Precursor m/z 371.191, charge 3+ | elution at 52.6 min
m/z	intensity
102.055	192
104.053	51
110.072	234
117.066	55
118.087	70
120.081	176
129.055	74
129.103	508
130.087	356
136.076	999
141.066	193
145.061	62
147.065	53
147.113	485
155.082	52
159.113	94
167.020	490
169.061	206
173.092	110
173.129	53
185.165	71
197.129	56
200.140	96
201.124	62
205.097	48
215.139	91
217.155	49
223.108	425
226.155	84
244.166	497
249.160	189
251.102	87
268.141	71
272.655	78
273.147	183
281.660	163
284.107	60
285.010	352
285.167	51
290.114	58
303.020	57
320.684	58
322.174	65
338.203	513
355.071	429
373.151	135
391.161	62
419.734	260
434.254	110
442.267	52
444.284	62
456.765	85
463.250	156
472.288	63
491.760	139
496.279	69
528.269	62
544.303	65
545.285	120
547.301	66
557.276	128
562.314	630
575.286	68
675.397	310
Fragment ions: 102.06 a(1) | 104.05 imm. M | 117.07 GS-CO internal | 129.10 y(1)-H2O | 130.09 y(1)-NH3 | 136.08 imm. Y | 145.06 GS internal | 147.11 y(1) | 169.06 b(2)-H2O | 223.11 SY-CO internal | 251.10 SY internal | 273.15 y(4)-NH3^2 | 281.66 y(4)^2 | 285.17 QR internal | 338.20 y(5)^2 | 419.73 y(6)^2 | 434.25 y(3) | 463.25 y(7)^2 | 491.76 y(8)^2 | 544.30 y(4)-H2O | 545.29 y(4)-NH3 | 562.31 y(4) | 675.40 y(5)
Best candidate: EGSYIQRMK (prob. 0.99)
Mods: none
Molecular formula: C47H78N14O15S
Theoretical neutral mass: 1110.5492 Da
Matched intensity: 55%
Source protein: General vesicular transport factor p115 (USO1, O60763)
Taxon: Homo sapiens
Observed mass: 1110.551 Da
Order not fixed by the main ion series: R7-M8

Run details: Sample from Homo sapiens. Sample conditions: method: Q Exactive, LC-MS/MS. Proteolytic enzyme: trypsin. Fragmentation by HCD.